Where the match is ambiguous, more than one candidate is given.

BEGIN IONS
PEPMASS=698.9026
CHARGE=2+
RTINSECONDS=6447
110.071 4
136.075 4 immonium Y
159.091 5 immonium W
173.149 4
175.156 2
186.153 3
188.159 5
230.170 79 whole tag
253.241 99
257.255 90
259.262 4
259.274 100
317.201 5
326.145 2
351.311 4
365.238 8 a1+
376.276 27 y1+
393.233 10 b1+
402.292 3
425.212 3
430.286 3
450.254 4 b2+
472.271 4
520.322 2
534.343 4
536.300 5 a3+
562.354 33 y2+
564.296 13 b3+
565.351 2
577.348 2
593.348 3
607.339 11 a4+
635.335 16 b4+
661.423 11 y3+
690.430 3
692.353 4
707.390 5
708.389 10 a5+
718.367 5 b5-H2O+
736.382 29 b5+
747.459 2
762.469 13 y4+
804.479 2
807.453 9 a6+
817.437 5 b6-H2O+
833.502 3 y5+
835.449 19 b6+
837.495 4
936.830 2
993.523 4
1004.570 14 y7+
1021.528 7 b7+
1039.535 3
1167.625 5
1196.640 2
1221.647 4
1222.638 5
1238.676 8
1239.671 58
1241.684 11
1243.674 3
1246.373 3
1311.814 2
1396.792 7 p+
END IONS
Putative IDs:
- [+229.1629]-YGNATVWK[+229.1629]	very high, 99%
Modifications: a TMT 6/10/11-plex tag on the N-terminus and a TMT 6/10/11-plex tag on K8; Matched intensity: 42%; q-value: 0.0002; Observed mass: 1395.791 Da; Order not fixed by the main ion series: none

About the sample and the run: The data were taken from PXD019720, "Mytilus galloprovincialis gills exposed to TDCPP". The sample was sourced from Mytilus galloprovincialis. Cleavage enzyme: trypsin. The peptides were measured on LTQ Orbitrap Elite.